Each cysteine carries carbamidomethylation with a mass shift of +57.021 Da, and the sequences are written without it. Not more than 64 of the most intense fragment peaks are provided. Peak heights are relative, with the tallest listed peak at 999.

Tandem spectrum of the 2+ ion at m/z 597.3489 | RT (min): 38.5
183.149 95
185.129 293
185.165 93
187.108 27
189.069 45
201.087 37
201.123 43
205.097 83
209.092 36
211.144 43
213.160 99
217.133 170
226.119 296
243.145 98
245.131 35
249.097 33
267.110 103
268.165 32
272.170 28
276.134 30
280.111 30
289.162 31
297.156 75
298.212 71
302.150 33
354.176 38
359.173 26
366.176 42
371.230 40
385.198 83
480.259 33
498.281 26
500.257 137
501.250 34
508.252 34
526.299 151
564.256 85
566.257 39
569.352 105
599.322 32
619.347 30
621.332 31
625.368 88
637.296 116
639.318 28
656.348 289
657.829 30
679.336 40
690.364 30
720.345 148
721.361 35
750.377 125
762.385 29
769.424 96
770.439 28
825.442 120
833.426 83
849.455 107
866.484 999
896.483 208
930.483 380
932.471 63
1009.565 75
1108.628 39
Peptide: AILAAEVHELK
Confidence: 0.99
Other possibilities: none close
Modified residues: none | Precursor mass error: +1.4 ppm | Intensity explained: 17% | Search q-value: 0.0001 | Protein: Dynein heavy chain (LMXM_33_3880, E9B5I1) | Organism: Leishmania mexicana | Neutral mass: 1192.683 Da | Residues the ladder does not order: A1-I2, A5-E6, H8-K11
Labelled peaks: y4 526.299 | y5 625.368 | y7 825.442 | y8 896.483 | y9 1009.565 | b2 185.129 | b3 298.212 | y3-18 371.230

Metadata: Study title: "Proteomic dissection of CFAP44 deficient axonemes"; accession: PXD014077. The sample is from Leishmania mexicana MHOM/GT/2001/U1103. Sample details: strain: MHOM/GT/2001/U1103 Cas9 T7; material: flagellar skeletons (axonemes) of promastigotes; genotype: parental (Cas9 T7); extract: detergent- and salt-insoluble flagellar skeleton fraction. Proteolytic enzyme: trypsin. Precursors were fragmented using HCD; instrument: Q Exactive.